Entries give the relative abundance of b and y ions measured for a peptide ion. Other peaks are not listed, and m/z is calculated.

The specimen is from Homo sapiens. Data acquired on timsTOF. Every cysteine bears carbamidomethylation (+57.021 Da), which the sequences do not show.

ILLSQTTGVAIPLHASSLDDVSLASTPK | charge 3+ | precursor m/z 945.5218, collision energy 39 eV
227.175 65 b2+
244.166 39 y2+
340.259 46 b3+
427.292 48 b4+
432.245 31 y4+
503.282 25 y5+
555.350 39 b5+
656.398 20 b6+
703.398 51 y7+
722.930 21 b14++
757.445 88 b7+
758.448 53 b15++
764.386 75 y15++
801.964 71 b16++
802.467 27 y8+
814.467 45 b8+
845.480 27 b17++
869.455 100 y17++
913.535 52 b9+
917.494 29 y9+
925.997 54 y18++
959.536 33 b19++
961.515 53 y19++
984.572 24 b10+
1011.049 98 y20++
1017.049 24 b20++
1032.521 24 y10+
1039.560 66 y21++
1090.084 56 y22++
1097.656 36 b11+
1140.608 47 y23++
1145.605 25 y11+
1166.642 18 b23++
1204.637 18 y24++
1232.637 27 y12+
1248.153 42 y25++
1296.200 33 b26++
1304.695 21 y26++
1319.669 29 y13+
1361.237 21 y27++
1390.706 17 y14+
1602.921 31 b16+
1640.849 14 y16+

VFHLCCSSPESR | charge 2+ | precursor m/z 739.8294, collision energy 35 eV
262.151 62 y2+
384.203 87 b3+
488.246 43 y4+
497.287 68 b4+
575.278 42 y5+
657.318 100 b5+
662.310 48 y6+
817.348 30 b6+
822.341 52 y7+
982.372 45 y8+
991.412 28 b8+
1095.456 38 y9+
1217.508 44 b10+

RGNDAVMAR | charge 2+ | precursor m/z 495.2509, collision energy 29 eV
328.173 38 b3+
443.200 79 b4+
476.265 81 y4+
514.237 51 b5+
547.302 100 y5+
613.305 54 b6+
662.329 46 y6+
744.346 65 b7+
776.372 32 y7+
815.383 47 b8+
833.393 48 y8+

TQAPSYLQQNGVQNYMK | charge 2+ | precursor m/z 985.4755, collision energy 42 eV
301.151 100 b3+
441.217 45 y3+
485.235 76 b5+
555.260 30 y4+
648.299 46 b6+
683.318 75 y5+
761.383 45 b7+
782.387 73 y6+
839.408 28 y7+
889.441 68 b8+
953.451 39 y8+
1081.510 46 y9+
1131.543 32 b10+
1209.568 77 y10+
1287.633 56 b12+
1322.652 37 y11+
1485.715 56 y12+

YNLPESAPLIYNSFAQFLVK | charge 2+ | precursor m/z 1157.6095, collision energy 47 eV
278.114 100 b2+
391.198 64 b3+
506.334 68 y4+
617.293 36 b5+
634.392 31 y5+
704.325 23 b6+
705.429 63 y6+
775.362 57 b7+
939.530 66 y8+
985.499 38 b9+
1053.573 40 y9+
1216.636 56 y10+
1261.646 30 b11+
1539.857 36 y13+

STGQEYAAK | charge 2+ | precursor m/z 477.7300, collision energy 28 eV
289.187 46 y3+
374.167 23 b4+
452.250 47 y4+
581.293 66 y5+
709.352 27 y6+
766.373 100 y7+
808.347 20 b8+
867.421 14 y8+

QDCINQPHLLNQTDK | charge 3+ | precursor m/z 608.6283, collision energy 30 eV
244.093 28 b2+
262.140 54 y2+
363.187 30 y3+
404.123 50 b3+
416.232 70 y7++
484.762 100 y8++
491.246 22 y4+
497.214 36 b8++
517.208 28 b4+
533.288 66 y9++
597.317 41 y10++
605.289 24 y5+
631.250 35 b5+
654.339 59 y11++
667.320 40 b11++
710.881 46 y12++
718.373 51 y6+
790.896 56 y13++
831.457 38 y7+
848.410 40 y14++
968.516 47 y8+
1065.569 20 y9+
1106.505 16 b9+
1193.627 31 y10+
1219.589 12 b10+

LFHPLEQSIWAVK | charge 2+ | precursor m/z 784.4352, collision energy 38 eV
246.181 26 y2+
317.218 30 y3+
398.219 100 b3+
495.271 20 b4+
503.298 16 y4+
608.355 17 b5+
616.382 18 y5+
703.414 9 y6+
737.398 14 b6+
831.472 20 y7+
865.457 11 b7+
960.515 14 y8+
1065.573 5 b9+
1073.599 13 y9+
1170.652 32 y10+
1251.652 9 b10+
1322.689 10 b11+
1421.758 10 b12+

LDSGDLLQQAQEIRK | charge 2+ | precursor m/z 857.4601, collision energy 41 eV
303.214 57 y2+
416.298 39 y3+
488.199 46 b5+
545.341 46 y4+
601.283 36 b6+
673.399 100 y5+
714.367 14 b7+
744.436 14 y6+
842.425 27 b8+
872.495 16 y7+
970.484 18 b9+
1000.553 38 y8+
1041.521 17 b10+
1113.637 36 y9+
1169.580 15 b11+
1298.622 12 b12+
1341.749 41 y11+

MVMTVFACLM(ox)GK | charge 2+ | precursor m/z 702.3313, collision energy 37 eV
231.116 100 b2+
362.157 51 b3+
463.204 51 b4+
562.273 45 b5+
624.284 61 y5+
695.321 97 y6+
842.390 85 y7+
941.458 30 y8+
1042.506 59 y9+
1173.547 55 y10+
1272.615 29 y11+

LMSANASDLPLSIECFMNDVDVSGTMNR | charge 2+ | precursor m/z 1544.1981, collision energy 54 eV
517.244 94 b5+
521.250 74 y4+
578.271 43 y5+
665.304 43 y6+
790.340 100 b8+
879.399 43 y8+
903.424 59 b9+
978.467 59 y9+
1000.477 59 b10+
1113.561 68 b11+
1338.578 50 y12+